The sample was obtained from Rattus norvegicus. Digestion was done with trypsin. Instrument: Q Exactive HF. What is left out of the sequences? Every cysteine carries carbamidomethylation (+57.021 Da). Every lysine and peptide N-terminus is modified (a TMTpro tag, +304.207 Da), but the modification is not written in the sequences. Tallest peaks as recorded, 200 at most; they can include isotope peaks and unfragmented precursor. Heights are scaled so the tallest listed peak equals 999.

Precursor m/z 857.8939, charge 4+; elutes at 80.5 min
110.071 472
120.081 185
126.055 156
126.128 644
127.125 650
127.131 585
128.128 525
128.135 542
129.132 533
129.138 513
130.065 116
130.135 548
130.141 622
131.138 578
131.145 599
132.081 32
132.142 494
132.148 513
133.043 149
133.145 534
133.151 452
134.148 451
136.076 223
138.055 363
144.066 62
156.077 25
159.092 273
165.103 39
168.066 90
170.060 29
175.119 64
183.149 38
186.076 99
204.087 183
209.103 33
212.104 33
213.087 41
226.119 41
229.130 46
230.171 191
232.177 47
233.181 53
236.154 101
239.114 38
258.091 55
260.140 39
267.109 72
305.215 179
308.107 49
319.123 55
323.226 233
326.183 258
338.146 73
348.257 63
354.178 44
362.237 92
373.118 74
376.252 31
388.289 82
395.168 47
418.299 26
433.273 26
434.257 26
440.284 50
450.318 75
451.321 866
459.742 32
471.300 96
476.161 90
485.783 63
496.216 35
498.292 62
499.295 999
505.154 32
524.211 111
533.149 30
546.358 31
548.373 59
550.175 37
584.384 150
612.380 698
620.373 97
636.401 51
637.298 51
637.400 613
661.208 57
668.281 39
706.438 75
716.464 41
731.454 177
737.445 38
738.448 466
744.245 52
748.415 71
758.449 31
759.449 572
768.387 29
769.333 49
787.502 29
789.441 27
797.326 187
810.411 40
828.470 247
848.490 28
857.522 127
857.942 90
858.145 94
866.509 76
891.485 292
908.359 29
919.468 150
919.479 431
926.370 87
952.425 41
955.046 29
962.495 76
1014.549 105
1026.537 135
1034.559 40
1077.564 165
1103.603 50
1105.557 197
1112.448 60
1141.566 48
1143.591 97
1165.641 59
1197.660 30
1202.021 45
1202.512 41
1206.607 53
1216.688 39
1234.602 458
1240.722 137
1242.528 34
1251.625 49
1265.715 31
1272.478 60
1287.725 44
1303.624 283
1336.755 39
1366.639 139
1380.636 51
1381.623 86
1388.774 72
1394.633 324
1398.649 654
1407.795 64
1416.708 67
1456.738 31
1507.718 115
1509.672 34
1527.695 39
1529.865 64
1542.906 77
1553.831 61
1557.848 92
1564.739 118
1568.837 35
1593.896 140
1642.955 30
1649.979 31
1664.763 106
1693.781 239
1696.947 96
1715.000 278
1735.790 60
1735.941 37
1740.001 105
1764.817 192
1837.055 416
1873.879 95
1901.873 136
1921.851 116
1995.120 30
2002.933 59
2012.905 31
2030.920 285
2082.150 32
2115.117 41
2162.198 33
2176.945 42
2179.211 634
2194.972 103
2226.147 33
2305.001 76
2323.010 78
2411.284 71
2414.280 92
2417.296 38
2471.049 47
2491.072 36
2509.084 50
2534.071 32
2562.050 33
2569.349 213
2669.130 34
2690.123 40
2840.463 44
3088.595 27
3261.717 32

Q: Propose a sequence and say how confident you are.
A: GHLFCWECLGEAHEPCDCQTWK - confident, 99%

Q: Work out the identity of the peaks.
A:
ion	m/z
y1+	451.321
y2+	637.400
y3+	738.448
y4+	866.509
y5+	1026.537
y6+	1141.566
y8+	1398.649
y9+	1527.695
y10+	1664.763
y11+	1735.790
y13+	1921.851
y15+	2194.972
b1+	362.237
b2+	499.295
b3+	612.380
b4+	759.449
b5+	919.479
b6+	1105.557
b7+	1234.602
b8+	1394.633
b9+	1507.718
b10+	1564.739
b11+	1693.781
b12+	1764.817
b13+	1901.873
b14+	2030.920
b17++	1202.021
y2-NH3+	620.373
y4-H2O+	848.490
y8-H2O+	1380.636
y8-NH3+	1381.623
y9-H2O+	1509.672
y13-H2O++	952.425
y15-H2O+	2176.945
b14-H2O+	2012.905
a2+	471.300
a3+	584.384
a4+	731.454
a5+	891.485
a6+	1077.564
a7+	1206.607
a8+	1366.639
a13+	1873.879
a14+	2002.933
AH internal	209.103
HE-CO internal	239.114
PC internal	258.091
HE internal	267.109
FC internal	308.107
EAH internal	338.146
PCD internal	373.118
GEAH internal	395.168
CWE internal	476.161
PCDC internal	533.149
PCDCQ internal	661.208
immonium H	110.071
immonium F	120.081
immonium C(cam)	133.043
immonium W	159.092
tag ion	305.215
reporter	126.128
reporter	127.125
reporter	127.131
reporter	128.128
reporter	128.135
reporter	129.132
reporter	129.138
reporter	130.135
reporter	130.141
reporter	131.138
reporter	131.145
reporter	132.142
reporter	132.148
reporter	133.145
reporter	133.151
reporter	134.148
b17++ isotope	1202.512

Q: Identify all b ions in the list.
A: b1, b2, b3, b4, b5, b6, b7, b8, b9, b10, b11, b12, b13, b14 and b17.

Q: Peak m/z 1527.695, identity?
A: The identity of the m/z 1527.695 peak is y9+: the last 9 residues (EPCDCQTWK), charge 1+.

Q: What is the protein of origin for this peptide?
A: Ankyrin repeat and IBR domain-containing protein 1 (Ankib1, D4A731), residues 462 to 483.